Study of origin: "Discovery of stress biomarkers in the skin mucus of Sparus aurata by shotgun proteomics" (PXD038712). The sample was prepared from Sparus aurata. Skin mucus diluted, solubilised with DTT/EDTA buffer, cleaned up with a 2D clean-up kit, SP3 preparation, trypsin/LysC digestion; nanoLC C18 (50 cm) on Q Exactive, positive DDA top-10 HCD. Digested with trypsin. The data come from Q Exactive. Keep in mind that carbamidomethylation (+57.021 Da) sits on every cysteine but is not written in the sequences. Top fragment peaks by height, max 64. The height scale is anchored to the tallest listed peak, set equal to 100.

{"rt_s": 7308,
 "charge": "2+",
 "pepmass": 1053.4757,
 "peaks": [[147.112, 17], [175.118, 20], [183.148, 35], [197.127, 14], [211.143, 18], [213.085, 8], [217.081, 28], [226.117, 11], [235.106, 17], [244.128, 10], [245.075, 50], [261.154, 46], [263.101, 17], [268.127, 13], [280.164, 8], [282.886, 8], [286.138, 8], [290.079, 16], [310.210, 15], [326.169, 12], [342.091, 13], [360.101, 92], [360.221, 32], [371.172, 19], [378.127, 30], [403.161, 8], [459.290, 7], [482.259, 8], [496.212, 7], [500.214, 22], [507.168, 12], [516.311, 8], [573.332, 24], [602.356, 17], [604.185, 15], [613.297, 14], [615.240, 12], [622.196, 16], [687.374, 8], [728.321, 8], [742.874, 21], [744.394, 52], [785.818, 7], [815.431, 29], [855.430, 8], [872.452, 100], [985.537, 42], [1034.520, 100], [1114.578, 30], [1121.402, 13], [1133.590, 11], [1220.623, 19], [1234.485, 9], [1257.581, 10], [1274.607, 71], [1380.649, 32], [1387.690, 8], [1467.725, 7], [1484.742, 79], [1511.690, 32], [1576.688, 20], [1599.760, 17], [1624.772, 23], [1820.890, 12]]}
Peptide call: DEDFDPICELGAGNGGVVNK
P(correct): 0.99
Other contenders: none
Calculated monoisotopic mass: 2104.9371 Da; Error: -0.1 ppm; Matched intensity: 73%; Residues the ladder does not order: D1-E2
Peak identities:
m/z 147.112: y1
m/z 183.148: internal PI-CO
m/z 211.143: internal PI
m/z 213.085: internal DP
m/z 217.081: a2
m/z 235.106: internal DF-CO
m/z 244.128: y2-NH3
m/z 245.075: b2
m/z 261.154: y2
m/z 263.101: internal DF
m/z 290.079: internal CE
m/z 326.169: internal DPI
m/z 342.091: b3-H2O
m/z 360.101: b3
m/z 360.221: y3
m/z 371.172: internal PIC
m/z 378.127: internal DFD
m/z 403.161: internal ICE
m/z 459.290: y4
m/z 500.214: internal PICE
m/z 507.168: b4
m/z 516.311: y5
m/z 573.332: y6
m/z 604.185: b5-H2O
m/z 613.297: internal PICEL
m/z 622.196: b5
m/z 687.374: y7
m/z 742.874: y15++
m/z 744.394: y8
m/z 815.431: y9
m/z 855.430: y10-NH3
m/z 872.452: y10
m/z 985.537: y11
m/z 1114.578: y12
m/z 1121.402: b9
m/z 1234.485: b10
m/z 1257.581: y13-NH3
m/z 1274.607: y13
m/z 1387.690: y14
m/z 1467.725: y15-NH3
m/z 1484.742: y15
m/z 1599.760: y16